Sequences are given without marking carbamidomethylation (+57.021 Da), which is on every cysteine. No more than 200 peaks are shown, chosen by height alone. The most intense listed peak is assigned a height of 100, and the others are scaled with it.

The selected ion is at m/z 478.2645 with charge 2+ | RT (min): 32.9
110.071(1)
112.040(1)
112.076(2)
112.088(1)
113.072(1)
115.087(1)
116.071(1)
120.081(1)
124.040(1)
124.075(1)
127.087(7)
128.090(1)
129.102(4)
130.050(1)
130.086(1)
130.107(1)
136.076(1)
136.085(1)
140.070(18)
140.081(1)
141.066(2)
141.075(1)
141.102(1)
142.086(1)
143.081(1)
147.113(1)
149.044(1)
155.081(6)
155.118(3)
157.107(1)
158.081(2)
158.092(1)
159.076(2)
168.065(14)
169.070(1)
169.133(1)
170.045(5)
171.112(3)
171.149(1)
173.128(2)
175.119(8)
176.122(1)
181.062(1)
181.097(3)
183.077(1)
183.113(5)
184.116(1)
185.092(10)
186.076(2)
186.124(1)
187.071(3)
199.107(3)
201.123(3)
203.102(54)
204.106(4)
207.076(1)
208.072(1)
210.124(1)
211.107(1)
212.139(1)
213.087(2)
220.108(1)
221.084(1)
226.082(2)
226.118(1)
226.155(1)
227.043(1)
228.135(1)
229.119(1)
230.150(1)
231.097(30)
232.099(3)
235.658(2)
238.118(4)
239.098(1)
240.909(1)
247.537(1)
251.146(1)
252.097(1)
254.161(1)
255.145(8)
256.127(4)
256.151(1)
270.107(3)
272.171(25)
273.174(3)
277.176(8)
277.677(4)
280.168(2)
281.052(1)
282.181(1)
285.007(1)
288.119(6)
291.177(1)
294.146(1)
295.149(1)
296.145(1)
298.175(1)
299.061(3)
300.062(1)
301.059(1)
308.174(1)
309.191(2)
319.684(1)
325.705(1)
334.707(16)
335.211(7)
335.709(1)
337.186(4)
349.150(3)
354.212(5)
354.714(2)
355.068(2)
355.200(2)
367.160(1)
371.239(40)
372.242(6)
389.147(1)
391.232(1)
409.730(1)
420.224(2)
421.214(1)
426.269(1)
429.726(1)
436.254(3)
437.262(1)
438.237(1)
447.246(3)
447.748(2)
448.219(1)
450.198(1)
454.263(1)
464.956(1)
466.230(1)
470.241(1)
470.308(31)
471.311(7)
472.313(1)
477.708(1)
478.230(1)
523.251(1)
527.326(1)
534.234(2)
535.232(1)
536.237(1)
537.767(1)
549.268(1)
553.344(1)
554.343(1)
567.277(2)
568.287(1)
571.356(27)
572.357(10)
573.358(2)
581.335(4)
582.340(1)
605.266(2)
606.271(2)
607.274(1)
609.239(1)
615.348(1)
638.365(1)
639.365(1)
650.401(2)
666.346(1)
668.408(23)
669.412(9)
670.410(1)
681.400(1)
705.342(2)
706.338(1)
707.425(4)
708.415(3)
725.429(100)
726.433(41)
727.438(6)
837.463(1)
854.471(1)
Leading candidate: TEGPTVVPR
P(correct): 0.99
Chemical formula: C41H70N12O14
Monoisotopic mass: 954.5134 Da
Precursor error: +1.0 ppm
Explained intensity: 77%
Species: Homo sapiens
Measured neutral mass: 954.514 Da
Residues whose order the peaks leave open: none
Peak identities:
m/z 112.09: imm(R-17)
m/z 127.09: internal GP-28
m/z 128.09: internal GP-28+i
m/z 155.08: internal GP
m/z 157.11: y1-18
m/z 158.09: y1-17
m/z 159.08: internal EG-28
m/z 171.11: internal PT-28
m/z 173.13: internal TV-28
m/z 175.12: y1
m/z 176.12: y1+i
m/z 181.10: internal PT-18
m/z 183.11: internal TV-18
m/z 184.12: internal TV-18+i
m/z 187.07: internal EG
m/z 199.11: internal PT
m/z 201.12: internal TV
m/z 203.10: a2
m/z 204.11: a2+i
m/z 213.09: b2-18
m/z 231.10: b2
m/z 232.10: b2+i
m/z 235.66: y4(2+)
m/z 238.12: internal GPT-18
m/z 254.16: y2-18
m/z 255.15: y2-17
m/z 256.13: internal GPT
m/z 256.15: y2-17+i
m/z 270.11: b3-18
m/z 272.17: y2
m/z 273.17: y2+i
m/z 277.18: y5-18(2+)
m/z 277.68: y5-18(2+)+i
m/z 280.17: internal PTV-18
m/z 288.12: b3
m/z 298.18: internal PTV
m/z 325.71: y6-18(2+)
m/z 334.71: y6(2+)
m/z 335.21: y6(2+)+i
m/z 354.21: y3-17
m/z 367.16: b4-18
m/z 371.24: y3
m/z 372.24: y3+i
m/z 470.31: y4
m/z 471.31: y4+i
m/z 472.31: y4+2i
m/z 553.34: y5-18
m/z 554.34: y5-18+i
m/z 567.28: b6-18
m/z 571.36: y5
m/z 572.36: y5+i
m/z 573.36: y5+2i
m/z 650.40: y6-18
m/z 666.35: b7-18
m/z 668.41: y6
m/z 669.41: y6+i
m/z 670.41: y6+2i
m/z 707.43: y7-18
m/z 725.43: y7
m/z 726.43: y7+i
m/z 727.44: y7+2i
m/z 854.47: y8

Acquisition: Organism: Homo sapiens. MS2 fragmentation method: HCD.